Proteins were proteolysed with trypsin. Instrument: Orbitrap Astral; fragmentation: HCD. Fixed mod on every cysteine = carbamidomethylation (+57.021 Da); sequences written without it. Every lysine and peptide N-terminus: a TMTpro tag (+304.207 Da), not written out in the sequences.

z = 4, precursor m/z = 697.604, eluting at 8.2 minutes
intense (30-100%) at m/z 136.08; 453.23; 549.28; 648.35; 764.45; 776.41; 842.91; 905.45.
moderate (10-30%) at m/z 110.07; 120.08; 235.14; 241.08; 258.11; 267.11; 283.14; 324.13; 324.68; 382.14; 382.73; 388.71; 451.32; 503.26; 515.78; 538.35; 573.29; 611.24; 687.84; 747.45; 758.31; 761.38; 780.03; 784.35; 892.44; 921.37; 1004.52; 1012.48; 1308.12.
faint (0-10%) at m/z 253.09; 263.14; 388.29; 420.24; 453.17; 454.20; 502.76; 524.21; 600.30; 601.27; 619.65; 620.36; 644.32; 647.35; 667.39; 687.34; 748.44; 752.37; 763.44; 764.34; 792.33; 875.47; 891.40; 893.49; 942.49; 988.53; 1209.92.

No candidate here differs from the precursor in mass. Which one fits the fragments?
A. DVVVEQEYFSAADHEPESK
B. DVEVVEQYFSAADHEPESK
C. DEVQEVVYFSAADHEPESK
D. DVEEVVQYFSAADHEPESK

The peptide is DEVQEVVYFSAADHEPESK (C). The b and y ions that match come to 14 for A, 15 for B, 20 for C and 15 for D.

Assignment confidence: 99%
Fragment ions: {"110.07": "H immonium", "120.08": "F immonium", "136.08": "Y immonium", "235.14": "int(VY-28)", "253.09": "int(DH)", "258.11": "int(QE)", "263.14": "int(VY)", "267.11": "int(HE)", "324.13": "int(ADH)", "382.14": "int(DHE)", "382.73": "y(4)(2+)", "420.24": "b(1)", "451.32": "y(1)", "453.17": "int(ADHE)", "515.78": "y(6)(2+)", "538.35": "y(2)", "549.28": "b(2)", "573.29": "y(7)(2+)", "600.30": "y(8)-17(2+)", "620.36": "a(3)", "644.32": "y(9)(2+)", "648.35": "b(3)", "667.39": "y(3)", "687.84": "y(10)(2+)", "752.37": "y(11)-18(2+)", "761.38": "y(11)(2+)", "764.45": "y(4)", "776.41": "b(4)", "842.91": "y(12)(2+)", "875.47": "y(5)-18", "892.44": "y(13)(2+)", "893.49": "y(5)", "905.45": "b(5)", "1004.52": "b(6)", "1012.48": "b(15)(2+)"}